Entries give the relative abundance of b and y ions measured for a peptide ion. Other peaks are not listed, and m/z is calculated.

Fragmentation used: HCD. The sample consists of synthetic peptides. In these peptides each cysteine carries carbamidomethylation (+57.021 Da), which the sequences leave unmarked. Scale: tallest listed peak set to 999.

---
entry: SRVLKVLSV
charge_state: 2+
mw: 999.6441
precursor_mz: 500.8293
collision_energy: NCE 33
mz_values: [118.086,205.118,244.140,292.698,318.202,342.232,343.209,398.774,442.290,456.293,545.366,584.388,658.450,683.456,757.518,796.540,883.572]
intensity_values: [140,979,80,40,110,330,70,529,240,430,30,999,10,809,20,519,30]
label: ["y1","y2","b2","b5^2+","y3","b6^2+","b3","b7^2+","b8^2+","b4","y5","b5","y6","b6","y7","b7","b8"]

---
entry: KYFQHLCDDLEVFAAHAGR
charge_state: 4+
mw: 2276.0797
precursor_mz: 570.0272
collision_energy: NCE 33
mz_values: [175.119,220.121,220.622,232.140,256.140,291.659,292.166,303.178,352.679,365.193,409.221,414.727,440.236,479.249,487.558,489.237,511.274,525.252,535.791,546.750,567.293,570.939,582.311,593.304,604.264,650.818,660.806,662.648,704.352,717.002,725.327,729.379,730.833,774.861,787.375,817.436,828.448,848.395,855.904,883.914,957.490,1207.520]
intensity_values: [302,23,581,163,337,302,93,604,186,523,46,198,802,105,35,46,906,23,58,81,81,81,999,70,500,93,314,128,209,209,778,790,139,314,70,46,221,46,70,35,93,23]
label: ["y1","b3^2+","y4^2+","y2","y5^2+","y6^2+","b2","y3","b5^2+","y7^2+","b6^2+","y8^2+","y4","y9^2+","y13^3+","b7^2+","y5","y14^3+","y10^2+","b8^2+","b4","y15^3+","y6","y11^2+","b9^2+","y12^2+","b10^2+","y17^3+","b5","y18^3+","b11^2+","y7","y13^2+","b12^2+","y14^2+","b6","y8","b13^2+","y15^2+","b14^2+","y9","b9"]

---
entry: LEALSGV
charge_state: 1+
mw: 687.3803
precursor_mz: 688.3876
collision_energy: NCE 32
mz_values: [118.086,175.108,243.134,262.140,314.171,375.224,427.255,446.261,514.287,571.309]
intensity_values: [30,50,539,160,999,60,60,30,40,20]
label: ["y1","y2","b2","y3","b3","y4","b4","y5","b5","b6"]